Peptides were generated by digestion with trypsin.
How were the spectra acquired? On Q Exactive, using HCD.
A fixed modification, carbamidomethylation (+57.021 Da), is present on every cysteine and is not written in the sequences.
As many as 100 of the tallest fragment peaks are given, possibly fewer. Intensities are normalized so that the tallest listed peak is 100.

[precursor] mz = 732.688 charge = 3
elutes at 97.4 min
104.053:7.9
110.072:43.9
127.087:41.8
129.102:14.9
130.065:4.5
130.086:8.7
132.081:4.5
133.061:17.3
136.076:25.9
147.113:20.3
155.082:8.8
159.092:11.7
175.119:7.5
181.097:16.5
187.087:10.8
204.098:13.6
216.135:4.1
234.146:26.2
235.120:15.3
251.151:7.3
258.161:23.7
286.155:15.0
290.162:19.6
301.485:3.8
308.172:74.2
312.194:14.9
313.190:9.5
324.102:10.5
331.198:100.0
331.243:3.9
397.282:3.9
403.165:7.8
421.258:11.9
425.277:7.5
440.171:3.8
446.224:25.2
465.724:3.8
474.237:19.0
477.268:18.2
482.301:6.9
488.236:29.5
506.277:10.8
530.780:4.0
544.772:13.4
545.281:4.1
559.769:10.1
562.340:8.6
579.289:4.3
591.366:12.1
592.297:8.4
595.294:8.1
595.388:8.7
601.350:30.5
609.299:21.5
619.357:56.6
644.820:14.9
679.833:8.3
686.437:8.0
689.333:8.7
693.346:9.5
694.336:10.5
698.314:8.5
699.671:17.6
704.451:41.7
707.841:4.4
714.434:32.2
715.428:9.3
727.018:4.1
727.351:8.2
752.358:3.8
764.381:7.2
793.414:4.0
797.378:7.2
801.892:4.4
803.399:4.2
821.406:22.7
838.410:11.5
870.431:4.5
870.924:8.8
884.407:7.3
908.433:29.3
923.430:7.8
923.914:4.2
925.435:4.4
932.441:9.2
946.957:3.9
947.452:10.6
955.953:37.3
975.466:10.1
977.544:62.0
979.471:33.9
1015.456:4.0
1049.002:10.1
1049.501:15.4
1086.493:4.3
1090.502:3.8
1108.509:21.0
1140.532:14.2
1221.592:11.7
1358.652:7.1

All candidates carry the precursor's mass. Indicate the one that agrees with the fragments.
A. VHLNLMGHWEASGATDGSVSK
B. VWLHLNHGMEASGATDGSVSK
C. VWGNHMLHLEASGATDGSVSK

Answer: C
b and y ions matched: 17 for A, 18 for B and 26 for C.

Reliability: confident, 99%
Fragment annotation:
104.053  Imm-M
110.072  Imm-H
129.102  y1-H2O
130.086  y1-NH3
147.113  y1
159.092  Imm-W
216.135  y2-H2O
234.146  y2
258.161  a2
286.155  b2
440.171  internal GNHM
477.268  y5
488.236  b8^2+
544.772  b9^2+
592.297  y6
609.299  b10^2+
644.820  b11^2+
679.833  y14^2+
693.346  y7
699.671  y20^3+
707.841  b13-H2O^2+
727.018  precursor-NH3^3+
727.351  precursor-NH3^3+ 13C
752.358  b14^2+
764.381  y8
801.892  y16^2+
803.399  y9-H2O
821.406  y9
838.410  b7
870.431  y17^2+
908.433  y10
923.430  b18-H2O^2+
923.914  b18-NH3^2+
932.441  b18^2+
946.957  y19-H2O^2+
947.452  y19-NH3^2+
955.953  y19^2+
975.466  b8
979.471  y11
1049.002  y20^2+
1049.501  y20^2+ 13C
1090.502  y12-H2O
1108.509  y12
1221.592  y13
1358.652  y14